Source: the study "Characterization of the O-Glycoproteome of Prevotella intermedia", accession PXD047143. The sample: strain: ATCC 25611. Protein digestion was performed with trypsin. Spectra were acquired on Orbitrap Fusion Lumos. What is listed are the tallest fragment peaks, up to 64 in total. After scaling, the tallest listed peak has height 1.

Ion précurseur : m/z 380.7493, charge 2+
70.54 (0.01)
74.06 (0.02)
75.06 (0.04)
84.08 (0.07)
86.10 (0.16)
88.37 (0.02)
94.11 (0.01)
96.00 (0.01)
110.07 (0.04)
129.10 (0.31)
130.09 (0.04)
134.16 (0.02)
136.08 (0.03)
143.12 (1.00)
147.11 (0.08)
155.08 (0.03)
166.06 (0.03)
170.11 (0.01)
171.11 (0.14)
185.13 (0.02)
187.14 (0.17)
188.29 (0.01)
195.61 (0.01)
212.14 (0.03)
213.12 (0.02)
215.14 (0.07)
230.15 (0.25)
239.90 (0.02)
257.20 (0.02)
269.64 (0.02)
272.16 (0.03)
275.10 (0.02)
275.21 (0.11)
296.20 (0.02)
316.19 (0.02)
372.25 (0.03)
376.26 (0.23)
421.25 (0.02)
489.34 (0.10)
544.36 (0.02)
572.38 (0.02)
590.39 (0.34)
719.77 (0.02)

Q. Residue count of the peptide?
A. 7 residues.

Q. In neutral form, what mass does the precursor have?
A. With 1.00728 as the proton mass, (m/z − 1.00728) × 2 = 759.484 Da.

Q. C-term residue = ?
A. Lysine [K].

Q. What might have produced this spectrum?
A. GITITKK (confident, 99%)

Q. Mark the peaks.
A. a(2) (143.12); y(5) (590.39); y(1)-H2O (129.10); int(TK) (230.15); y(3) (376.26); int(IT-CO) (187.14); imm. L/I (86.10); b(2) (171.11); y(2) (275.21); y(4) (489.34); y(1) (147.11); int(IT) (215.14); imm. K-NH3 (84.08); y(1)-NH3 (130.09); int(TK-H2O) (212.14); b(3) (272.16); y(2)-H2O (257.20); y(5)-H2O (572.38); int(TIT) (316.19); imm. T (74.06)

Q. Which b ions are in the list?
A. b2 and b3.